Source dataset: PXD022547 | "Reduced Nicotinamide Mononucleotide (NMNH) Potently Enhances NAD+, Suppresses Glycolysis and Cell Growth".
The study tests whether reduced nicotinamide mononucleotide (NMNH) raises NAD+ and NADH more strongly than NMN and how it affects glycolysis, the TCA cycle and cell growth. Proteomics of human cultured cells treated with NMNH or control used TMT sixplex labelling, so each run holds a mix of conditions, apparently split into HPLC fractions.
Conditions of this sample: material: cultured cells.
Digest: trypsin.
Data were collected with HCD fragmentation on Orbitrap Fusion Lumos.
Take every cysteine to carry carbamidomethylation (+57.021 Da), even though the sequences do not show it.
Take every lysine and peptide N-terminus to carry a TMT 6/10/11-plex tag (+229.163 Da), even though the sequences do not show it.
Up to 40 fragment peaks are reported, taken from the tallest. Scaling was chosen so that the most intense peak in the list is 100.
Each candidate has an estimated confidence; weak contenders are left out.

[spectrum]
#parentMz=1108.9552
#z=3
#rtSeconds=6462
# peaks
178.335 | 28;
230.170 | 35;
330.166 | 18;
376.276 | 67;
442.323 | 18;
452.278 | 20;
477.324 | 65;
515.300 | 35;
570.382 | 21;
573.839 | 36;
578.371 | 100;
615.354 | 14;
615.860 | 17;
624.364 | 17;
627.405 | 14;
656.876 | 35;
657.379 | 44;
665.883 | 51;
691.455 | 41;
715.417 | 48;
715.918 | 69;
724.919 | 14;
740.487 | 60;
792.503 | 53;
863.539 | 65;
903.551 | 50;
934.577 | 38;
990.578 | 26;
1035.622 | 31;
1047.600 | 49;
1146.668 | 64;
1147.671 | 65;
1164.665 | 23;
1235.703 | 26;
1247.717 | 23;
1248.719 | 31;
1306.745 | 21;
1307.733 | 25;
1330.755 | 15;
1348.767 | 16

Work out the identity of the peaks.
230.17 (tag ion), 330.17 (internal-TVE), 376.28 (y1), 442.32 (b2), 477.32 (y2), 570.38 (b3), 578.37 (y3), 627.41 (b4), 691.46 (y4), 740.49 (b5), 792.50 (y5), 863.54 (y6), 903.55 (b6), 934.58 (y7), 990.58 (b7), 1035.62 (y8), 1047.60 (b8), 1146.67 (b9), 1147.67 (b9 13C), 1164.67 (y9), 1235.70 (y10), 1247.72 (b10), 1248.72 (b10 13C), 1306.75 (y11), 1330.76 (b11-H2O), 1348.77 (b11)

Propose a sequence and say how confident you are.
1. VIQGLYSGVTTVELDTLAAETAATLTTK, probability 99%